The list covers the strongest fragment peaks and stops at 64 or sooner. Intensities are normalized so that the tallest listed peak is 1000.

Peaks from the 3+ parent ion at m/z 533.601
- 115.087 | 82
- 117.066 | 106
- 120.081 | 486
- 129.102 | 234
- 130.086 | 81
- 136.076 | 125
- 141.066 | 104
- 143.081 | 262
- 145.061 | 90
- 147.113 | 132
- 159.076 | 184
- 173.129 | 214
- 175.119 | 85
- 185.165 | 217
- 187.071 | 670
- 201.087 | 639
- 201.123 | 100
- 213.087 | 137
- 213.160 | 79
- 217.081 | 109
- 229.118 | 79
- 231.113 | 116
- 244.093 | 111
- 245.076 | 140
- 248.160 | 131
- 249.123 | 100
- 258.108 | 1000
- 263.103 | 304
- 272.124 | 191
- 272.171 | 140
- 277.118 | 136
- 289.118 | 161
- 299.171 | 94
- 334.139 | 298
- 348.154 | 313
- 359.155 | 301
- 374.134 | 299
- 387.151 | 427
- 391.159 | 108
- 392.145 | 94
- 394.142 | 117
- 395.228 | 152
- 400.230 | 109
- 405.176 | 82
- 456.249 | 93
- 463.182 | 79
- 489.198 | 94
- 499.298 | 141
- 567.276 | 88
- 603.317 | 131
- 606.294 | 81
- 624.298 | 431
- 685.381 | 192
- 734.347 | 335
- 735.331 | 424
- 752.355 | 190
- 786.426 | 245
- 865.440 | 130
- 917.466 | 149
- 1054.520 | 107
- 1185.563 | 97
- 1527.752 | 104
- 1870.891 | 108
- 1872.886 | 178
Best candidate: VIQDFMIQGGDFTK
Confidence: 0.99
Calculated mass: 1597.7810 Da
Organism: Nematostella vectensis
Observed mass: 1597.781 Da
Assignments:
Imm-F 120.081
y6 624.298
y7-17 735.331
b6 734.347
y1-18 129.102
a2 185.165
y7 752.355
y3 395.228
y1 147.113
b5 603.317
y2 248.160
y8 865.440
int(DFM) 394.142
int(QDF) 391.159
int(IQG) 299.171
b4 456.249
y5 567.276
y1-17 130.086
y6-18 606.294
b2 213.160

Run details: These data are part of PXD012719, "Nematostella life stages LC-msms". The material is from Nematostella vectensis. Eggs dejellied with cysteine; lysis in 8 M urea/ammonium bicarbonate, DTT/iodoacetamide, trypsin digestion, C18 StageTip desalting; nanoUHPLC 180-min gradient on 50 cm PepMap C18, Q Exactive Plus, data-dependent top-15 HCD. Proteins were proteolysed with trypsin. Fragment peaks have been charge-reduced to 1+ wherever their charge could be determined.